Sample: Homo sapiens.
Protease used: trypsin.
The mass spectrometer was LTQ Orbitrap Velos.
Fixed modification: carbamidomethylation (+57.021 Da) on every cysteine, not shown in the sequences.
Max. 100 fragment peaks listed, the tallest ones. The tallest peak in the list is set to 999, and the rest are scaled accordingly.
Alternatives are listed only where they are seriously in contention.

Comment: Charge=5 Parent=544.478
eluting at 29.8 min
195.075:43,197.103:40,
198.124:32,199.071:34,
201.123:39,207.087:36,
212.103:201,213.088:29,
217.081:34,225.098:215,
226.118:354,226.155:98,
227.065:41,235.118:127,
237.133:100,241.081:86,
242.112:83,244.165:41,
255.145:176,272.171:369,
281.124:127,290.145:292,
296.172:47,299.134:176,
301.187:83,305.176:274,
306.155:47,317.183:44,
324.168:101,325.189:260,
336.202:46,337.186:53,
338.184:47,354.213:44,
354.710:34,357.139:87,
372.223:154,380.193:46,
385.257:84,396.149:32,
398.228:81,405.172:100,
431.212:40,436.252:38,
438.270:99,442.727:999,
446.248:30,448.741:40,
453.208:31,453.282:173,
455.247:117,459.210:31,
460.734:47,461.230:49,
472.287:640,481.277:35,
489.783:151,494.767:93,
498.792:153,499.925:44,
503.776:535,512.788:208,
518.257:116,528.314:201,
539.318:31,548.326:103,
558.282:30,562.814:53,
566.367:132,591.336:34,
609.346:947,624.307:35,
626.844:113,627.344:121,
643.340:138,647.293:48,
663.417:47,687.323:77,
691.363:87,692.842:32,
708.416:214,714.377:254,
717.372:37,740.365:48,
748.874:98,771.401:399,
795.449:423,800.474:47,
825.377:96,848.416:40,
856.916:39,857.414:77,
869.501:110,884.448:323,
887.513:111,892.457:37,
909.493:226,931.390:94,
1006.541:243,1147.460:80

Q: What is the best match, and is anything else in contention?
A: KPQVLPHSHVEEDTDPNSVHSIPR - confident, 99%

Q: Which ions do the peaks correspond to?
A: [(272.17, "y2"), (385.26, "y3"), (472.29, "y4"), (609.35, "y5"), (305.18, "y5²⁺"), (708.42, "y6"), (354.71, "y6²⁺"), (795.45, "y7"), (398.23, "y7²⁺"), (909.49, "y8"), (455.25, "y8²⁺"), (1006.54, "y9"), (503.78, "y9²⁺"), (226.16, "b2"), (354.21, "b3"), (453.28, "b4"), (566.37, "b5"), (663.42, "b6"), (800.47, "b7"), (887.51, "b8"), (512.79, "b9²⁺"), (626.84, "b11²⁺"), (691.36, "b12²⁺"), (748.87, "b13²⁺"), (856.92, "b15²⁺"), (255.15, "y2-NH3"), (591.34, "y5-H2O"), (296.17, "y5-H2O²⁺"), (892.46, "y8-NH3"), (446.25, "y8-H2O²⁺"), (494.77, "y9-H2O²⁺"), (336.20, "b3-H2O"), (337.19, "b3-NH3"), (436.25, "b4-NH3"), (869.50, "b8-H2O"), (740.37, "b13-NH3²⁺"), (197.10, "HS-CO internal"), (198.12, "PQ-CO internal"), (199.07, "DT-H2O internal"), (201.12, "SI internal"), (207.09, "HS-H2O internal"), (212.10, "PN internal"), (213.09, "DP internal"), (217.08, "DT internal"), (225.10, "HS internal"), (226.12, "PQ internal"), (235.12, "PH internal"), (237.13, "HV internal"), (281.12, "PNS-H2O internal"), (299.13, "PNS internal"), (306.16, "SHV-H2O internal"), (324.17, "SHV internal"), (325.19, "PQV internal"), (338.18, "HSI internal"), (438.27, "PQVL internal"), (453.21, "SHVE internal"), (459.21, "PHSH internal"), (687.32, "PHSHVE internal"), (627.34, "b11²⁺ M+1"), (857.41, "b15²⁺ M+1")]

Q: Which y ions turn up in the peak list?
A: y2, y3, y4, y5, y6, y7, y8 and y9.

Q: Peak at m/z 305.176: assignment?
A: m/z 305.176: y5²⁺, the last 5 residues (HSIPR), charge 2+.

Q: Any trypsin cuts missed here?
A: Missed cleavages: none.

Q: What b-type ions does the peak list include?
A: b2, b3, b4, b5, b6, b7, b8, b9, b11, b12, b13 and b15.